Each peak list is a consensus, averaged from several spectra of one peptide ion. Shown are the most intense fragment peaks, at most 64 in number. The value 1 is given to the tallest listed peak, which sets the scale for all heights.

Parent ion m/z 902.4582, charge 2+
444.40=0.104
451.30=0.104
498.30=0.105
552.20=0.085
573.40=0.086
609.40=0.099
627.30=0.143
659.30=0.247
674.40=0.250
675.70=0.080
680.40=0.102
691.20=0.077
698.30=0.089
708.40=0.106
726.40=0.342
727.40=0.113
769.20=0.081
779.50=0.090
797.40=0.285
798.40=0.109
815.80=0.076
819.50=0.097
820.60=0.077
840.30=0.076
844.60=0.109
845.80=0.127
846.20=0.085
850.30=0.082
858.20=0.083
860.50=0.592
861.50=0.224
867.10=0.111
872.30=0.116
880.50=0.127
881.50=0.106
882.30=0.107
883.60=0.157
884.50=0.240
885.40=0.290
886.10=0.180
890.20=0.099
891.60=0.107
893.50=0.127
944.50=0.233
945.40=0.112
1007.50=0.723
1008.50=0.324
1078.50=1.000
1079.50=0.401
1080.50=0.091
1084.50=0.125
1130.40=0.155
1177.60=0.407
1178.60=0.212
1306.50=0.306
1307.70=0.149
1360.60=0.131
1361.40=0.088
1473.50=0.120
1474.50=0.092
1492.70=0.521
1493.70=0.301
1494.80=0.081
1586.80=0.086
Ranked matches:
  MADRSLEGM(ox)ALPLEVR	probable, 85%
Mods: oxidation on M9
Chemical formula: C75H130N22O25S2
Monoisotopic mass: 1802.9019 Da
Intensity explained: 46%
Order taken from the database: M1-L6, E7-G8, L11-V15
Peak assignments:
y(4)-H2O 498.30
b(6) 674.40
y(6)-H2O 708.40
y(6) 726.40
y(6) isotope 727.40
y(7)-H2O 779.50
y(7) 797.40
y(7) isotope 798.40
b(15) 2+ 815.80
b(8) 860.50
b(8) isotope 861.50
precursor-H2O 2+ 893.50
y(8) 944.50
y(8) isotope 945.40
b(9) 1007.50
b(9) isotope 1008.50
b(10) 1078.50
b(10) isotope 1079.50
y(10) 1130.40

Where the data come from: Sample: Rattus norvegicus. Peptide fragmentation: CID. The fragment scans are low resolution (about ±0.5 m/z).